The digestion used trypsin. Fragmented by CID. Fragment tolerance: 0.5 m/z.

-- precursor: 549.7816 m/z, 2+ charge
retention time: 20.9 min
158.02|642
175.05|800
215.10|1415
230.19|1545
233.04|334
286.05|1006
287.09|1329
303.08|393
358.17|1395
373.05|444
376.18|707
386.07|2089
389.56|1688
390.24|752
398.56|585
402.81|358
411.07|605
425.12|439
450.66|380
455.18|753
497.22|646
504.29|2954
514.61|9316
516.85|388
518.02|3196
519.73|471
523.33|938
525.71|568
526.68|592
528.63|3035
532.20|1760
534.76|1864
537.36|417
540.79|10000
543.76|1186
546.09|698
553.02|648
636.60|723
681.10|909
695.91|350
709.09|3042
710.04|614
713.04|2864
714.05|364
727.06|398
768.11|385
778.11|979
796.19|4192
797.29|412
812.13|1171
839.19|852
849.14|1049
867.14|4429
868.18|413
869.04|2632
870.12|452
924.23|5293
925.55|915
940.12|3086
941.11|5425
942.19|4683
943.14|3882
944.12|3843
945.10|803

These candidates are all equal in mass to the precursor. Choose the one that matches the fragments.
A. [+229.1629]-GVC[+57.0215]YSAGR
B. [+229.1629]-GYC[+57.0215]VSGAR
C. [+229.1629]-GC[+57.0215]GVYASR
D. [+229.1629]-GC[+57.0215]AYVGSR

[+229.1629]-GVC[+57.0215]YSAGR (A). Matched b and y ions stand at 13 for A, 9 for B, 5 for C and 6 for D.

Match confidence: 99%
Peak labels: precursor-H2O++ = 540.79 | b7 = 924.23 | b6 = 867.14 | b5 = 796.19 | a3 = 518.02 | b4 = 709.09 | y6 = 713.04 | b2 = 386.07 | a2 = 358.17 | b1 = 287.09 | y7 = 812.13 | b6-H2O = 849.14 | y3-NH3 = 286.05 | b5-H2O = 778.11 | a6 = 839.19 | y1 = 175.05 | b3 = 546.09 | y5 = 553.02 | y1-NH3 = 158.02 | b4 M+1 = 710.04 | y4-NH3 = 373.05 | b6 M+1 = 868.18 | b5 M+1 = 797.29 | y3 = 303.08 | y6 M+1 = 714.05